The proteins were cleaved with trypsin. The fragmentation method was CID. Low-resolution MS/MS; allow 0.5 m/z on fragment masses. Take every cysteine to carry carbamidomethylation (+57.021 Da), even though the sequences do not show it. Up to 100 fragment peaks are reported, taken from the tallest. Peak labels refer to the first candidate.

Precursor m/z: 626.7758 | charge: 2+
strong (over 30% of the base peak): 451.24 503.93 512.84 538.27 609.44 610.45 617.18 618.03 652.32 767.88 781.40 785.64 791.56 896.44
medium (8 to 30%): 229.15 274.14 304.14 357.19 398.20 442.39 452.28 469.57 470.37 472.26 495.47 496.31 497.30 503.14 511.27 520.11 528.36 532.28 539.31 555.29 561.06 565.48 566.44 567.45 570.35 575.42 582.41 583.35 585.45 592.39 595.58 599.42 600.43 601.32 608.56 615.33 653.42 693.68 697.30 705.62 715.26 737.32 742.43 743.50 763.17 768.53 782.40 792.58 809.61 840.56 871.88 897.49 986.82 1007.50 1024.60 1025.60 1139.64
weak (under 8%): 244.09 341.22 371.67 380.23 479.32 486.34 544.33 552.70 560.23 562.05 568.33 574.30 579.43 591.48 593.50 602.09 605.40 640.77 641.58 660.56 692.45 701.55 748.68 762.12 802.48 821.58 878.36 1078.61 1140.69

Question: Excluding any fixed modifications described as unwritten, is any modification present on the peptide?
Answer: No modification to report.

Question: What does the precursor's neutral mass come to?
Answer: 1251.537 Da; that is (m/z − 1.00728) times 2.

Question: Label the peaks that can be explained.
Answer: 512.84 (y8²⁺) | 618.03 (prec-H2O²⁺) | 896.44 (y7) | 652.32 (y5) | 538.27 (y4) | 781.40 (y6) | 451.24 (y3) | 1024.60 (y8) | 897.49 (y7+i) | 570.35 (y9²⁺) | 472.26 (b4) | 782.40 (y6+i) | 1007.50 (y8-NH3) | 304.14 (y2) | 653.42 (y5+i) | 715.26 (b6) | 539.31 (y4+i) | 357.19 (b3) | 1025.60 (y8+i) | 452.28 (y3+i) | 697.30 (b6-H2O) | 1139.64 (y9) | 229.15 (b2) | 878.36 (y7-H2O) | 802.48 (b7) | 1078.61 (b9) | 1140.69 (y9+i)

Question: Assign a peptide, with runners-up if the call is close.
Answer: LDQDENSFER - secure, 99%